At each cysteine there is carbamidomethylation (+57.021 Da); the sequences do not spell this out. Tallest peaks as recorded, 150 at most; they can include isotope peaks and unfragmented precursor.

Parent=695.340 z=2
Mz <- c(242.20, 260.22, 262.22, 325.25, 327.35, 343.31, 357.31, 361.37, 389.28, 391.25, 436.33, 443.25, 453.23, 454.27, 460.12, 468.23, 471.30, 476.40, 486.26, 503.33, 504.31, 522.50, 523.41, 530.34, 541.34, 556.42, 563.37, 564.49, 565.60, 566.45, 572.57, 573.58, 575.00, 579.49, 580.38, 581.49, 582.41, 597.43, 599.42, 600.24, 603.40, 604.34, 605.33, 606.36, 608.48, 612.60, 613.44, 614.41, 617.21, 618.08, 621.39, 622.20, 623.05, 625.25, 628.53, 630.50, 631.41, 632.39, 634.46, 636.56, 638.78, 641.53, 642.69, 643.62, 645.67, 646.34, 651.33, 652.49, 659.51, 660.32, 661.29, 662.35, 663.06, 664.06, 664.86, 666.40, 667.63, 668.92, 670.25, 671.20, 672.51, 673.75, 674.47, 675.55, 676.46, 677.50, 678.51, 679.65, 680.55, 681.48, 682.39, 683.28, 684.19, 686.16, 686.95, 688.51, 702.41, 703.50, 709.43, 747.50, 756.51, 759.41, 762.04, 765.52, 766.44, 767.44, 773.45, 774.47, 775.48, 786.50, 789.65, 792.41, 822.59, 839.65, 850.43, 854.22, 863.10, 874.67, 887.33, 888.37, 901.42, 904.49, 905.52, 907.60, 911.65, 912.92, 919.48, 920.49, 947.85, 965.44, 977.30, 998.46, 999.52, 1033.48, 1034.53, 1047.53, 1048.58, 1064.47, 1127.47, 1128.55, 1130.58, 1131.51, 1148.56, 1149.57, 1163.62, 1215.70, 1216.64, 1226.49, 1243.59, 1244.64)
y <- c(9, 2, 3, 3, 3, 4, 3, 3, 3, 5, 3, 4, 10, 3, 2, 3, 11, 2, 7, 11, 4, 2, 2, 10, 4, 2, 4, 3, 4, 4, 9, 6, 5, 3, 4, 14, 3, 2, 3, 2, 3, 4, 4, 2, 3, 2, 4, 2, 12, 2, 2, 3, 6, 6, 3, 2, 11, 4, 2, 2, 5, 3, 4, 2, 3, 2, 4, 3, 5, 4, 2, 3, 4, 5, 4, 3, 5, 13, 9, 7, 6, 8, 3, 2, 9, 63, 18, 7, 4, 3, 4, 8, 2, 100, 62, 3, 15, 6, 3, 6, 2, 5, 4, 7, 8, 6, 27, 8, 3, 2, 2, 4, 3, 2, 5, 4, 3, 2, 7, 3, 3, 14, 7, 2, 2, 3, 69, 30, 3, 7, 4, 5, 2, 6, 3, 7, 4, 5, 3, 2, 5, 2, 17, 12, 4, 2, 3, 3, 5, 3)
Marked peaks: 242.20 y2-H2O+, 260.22 y2+, 389.28 y3+, 453.23 y8++, 468.23 b4-H2O+, 503.33 y4+, 504.31 y4+ iso1, 581.49 y10++, 617.21 b5+, 618.08 b5+ iso1, 631.41 y5+, 632.39 y5+ iso1, 670.25 b6-H2O+, 686.16 prec-H2O++, 702.41 y6+, 703.50 y6+ iso1, 759.41 b7+, 773.45 y7+, 774.47 y7+ iso1, 904.49 y8+, 905.52 y8+ iso1, 1033.48 y9+, 1034.53 y9+ iso1, 1130.58 b10+, 1131.51 b10+ iso1, 1243.59 b11+, 1244.64 b11+ iso1
Peptide: LDQEMAAQNELK
Chance of being right: 0.99
Stretches of unproven order: L1-D2

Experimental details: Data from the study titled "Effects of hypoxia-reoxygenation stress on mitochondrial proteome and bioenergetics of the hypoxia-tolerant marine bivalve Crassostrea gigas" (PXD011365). This sample is of Magallana gigas origin. Conditions of this sample: material: gill mitochondria; extract: phosphoprotein-enriched mitochondrial proteins. Proteolysis: trypsin. Precursors were fragmented using CID. Fragment m/z values are accurate only to about 0.5.